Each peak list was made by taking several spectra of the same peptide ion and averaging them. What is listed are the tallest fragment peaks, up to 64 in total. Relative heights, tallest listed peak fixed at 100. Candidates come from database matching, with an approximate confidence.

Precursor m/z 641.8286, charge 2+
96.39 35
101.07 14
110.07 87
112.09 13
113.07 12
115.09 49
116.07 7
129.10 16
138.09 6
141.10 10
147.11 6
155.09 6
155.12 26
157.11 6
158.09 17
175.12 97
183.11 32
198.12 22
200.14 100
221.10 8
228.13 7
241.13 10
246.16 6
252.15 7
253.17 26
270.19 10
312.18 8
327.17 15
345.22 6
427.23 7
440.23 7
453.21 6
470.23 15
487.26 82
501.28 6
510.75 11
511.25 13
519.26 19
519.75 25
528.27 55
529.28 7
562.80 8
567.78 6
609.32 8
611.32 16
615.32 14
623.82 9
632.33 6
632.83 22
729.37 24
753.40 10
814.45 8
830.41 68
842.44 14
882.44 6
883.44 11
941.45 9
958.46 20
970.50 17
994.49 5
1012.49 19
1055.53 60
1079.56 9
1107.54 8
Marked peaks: {"y1 +R": 175.12, "y2 +A": 246.16, "y5 +PGS": 487.26, "y6 +Q": 615.32, "y7 +N": 729.37, "y8 +T": 830.41, "y9 +Q": 958.46, "y10 +P": 1055.53, "y10++": 528.27, "b2 +NL": 228.13, "y1-H2O": 157.11, "y1-NH3": 158.09, "y5-NH3": 470.23, "y9-NH3": 941.45, "y10-H2O++": 519.26, "y10-NH3++": 519.75, "a2": 200.14, "parent-H2O++": 632.83, "PQT internal": 327.17, "Imm-Q": 101.07, "Imm-R-NH3": 112.09}
Rank 1: NLPQTNQPGSAR, probability 99%
Molecular formula: C52H87N19O19 | Cleavages seen: 8 of 11 | Protein's organism: Escherichia coli | Order not shown by the fragments: N1-L2, P8-S10

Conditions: This one is from Escherichia coli. The fragments were produced by HCD.